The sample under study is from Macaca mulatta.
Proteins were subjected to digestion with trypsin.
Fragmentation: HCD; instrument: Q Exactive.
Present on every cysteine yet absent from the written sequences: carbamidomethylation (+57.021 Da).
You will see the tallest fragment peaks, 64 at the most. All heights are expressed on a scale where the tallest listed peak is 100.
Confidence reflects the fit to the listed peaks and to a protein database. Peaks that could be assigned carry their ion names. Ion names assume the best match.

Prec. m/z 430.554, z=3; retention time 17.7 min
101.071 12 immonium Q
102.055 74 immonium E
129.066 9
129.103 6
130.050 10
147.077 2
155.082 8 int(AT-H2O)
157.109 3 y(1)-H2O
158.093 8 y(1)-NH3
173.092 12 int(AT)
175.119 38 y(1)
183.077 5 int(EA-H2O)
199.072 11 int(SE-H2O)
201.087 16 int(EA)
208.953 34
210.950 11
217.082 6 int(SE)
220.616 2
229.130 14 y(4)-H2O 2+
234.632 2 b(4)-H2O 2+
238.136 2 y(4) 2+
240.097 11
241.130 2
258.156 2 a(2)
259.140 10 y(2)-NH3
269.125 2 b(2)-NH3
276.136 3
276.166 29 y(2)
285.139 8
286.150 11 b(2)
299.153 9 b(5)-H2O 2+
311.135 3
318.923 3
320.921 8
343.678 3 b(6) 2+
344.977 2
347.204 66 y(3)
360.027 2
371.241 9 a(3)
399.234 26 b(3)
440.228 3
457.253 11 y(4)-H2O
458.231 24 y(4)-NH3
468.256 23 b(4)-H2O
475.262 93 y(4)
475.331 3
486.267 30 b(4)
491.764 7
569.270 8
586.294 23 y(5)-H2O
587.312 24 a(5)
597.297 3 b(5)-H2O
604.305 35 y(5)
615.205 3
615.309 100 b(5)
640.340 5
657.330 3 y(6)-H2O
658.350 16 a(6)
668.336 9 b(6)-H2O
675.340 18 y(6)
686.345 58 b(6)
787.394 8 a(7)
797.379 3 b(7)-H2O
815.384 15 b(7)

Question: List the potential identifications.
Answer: RELSEAEQATR
Estimated confidence: high, 99%

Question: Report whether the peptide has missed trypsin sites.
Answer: 1, on the C-terminal side of R1.

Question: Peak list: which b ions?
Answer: b2, b3, b4, b5, b6 and b7.

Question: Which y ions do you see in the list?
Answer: y1, y2, y3, y4, y5 and y6.

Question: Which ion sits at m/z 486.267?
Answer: The signal at m/z 486.267 is annotated b(4): the first 4 residues (RELS), charge 1+.